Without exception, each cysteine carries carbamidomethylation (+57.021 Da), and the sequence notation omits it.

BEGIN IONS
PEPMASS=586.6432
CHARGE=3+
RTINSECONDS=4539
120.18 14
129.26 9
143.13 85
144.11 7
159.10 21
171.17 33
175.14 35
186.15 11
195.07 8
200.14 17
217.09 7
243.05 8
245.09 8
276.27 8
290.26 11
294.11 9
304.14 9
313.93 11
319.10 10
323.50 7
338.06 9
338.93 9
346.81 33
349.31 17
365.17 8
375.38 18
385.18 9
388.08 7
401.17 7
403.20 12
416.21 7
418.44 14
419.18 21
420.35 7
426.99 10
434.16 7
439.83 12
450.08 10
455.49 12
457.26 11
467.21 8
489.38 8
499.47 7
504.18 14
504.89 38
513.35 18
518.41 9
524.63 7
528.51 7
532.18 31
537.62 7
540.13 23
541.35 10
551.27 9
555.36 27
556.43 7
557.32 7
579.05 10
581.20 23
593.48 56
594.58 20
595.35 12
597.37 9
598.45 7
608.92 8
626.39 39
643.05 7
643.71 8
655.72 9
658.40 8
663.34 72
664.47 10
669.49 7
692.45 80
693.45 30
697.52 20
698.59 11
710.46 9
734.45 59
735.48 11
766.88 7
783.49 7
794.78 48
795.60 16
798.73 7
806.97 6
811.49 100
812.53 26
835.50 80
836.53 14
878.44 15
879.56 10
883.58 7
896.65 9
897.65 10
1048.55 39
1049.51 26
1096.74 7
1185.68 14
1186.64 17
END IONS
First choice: GLGFVVHGLWPQYER
Probability correct: 99%
Next best: n/a
Mods: none; Molecular formula: C84H120N22O20; Calculated mass: 1756.9049 Da; Precursor mass error: +1.6 ppm; Cleavages seen: 8 of 14; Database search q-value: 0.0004; Precursor neutral mass: 1756.908 Da
Peak assignments:
120.18,immonium F
143.13,a2
159.10,immonium W
171.17,b2
175.14,y1
200.14,a3
304.14,y2
346.81,y5^2+ or b7-H2O^2+
375.38,b4 or b8-H2O^2+
439.83,y6^2+
467.21,y3
555.36,b6-H2O
556.43,b6-H2O isotope
593.48,y9^2+
643.05,y10^2+
692.45,y5 or y11^2+
710.46,b7
783.49,b14-H2O^2+
794.78,y13^2+
878.44,y6
879.56,y6 isotope
1048.55,y8
1049.51,y8 isotope
1185.68,y9

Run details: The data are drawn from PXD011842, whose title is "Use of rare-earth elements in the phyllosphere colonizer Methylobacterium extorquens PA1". Source species: Methylorubrum extorquens PA1. Experimental condition: strain: PA1; material: bacterial cells. Protein digestion was performed with trypsin. Acquisition: HCD on Orbitrap Fusion. Expect fragment mass errors of up to 0.5 m/z.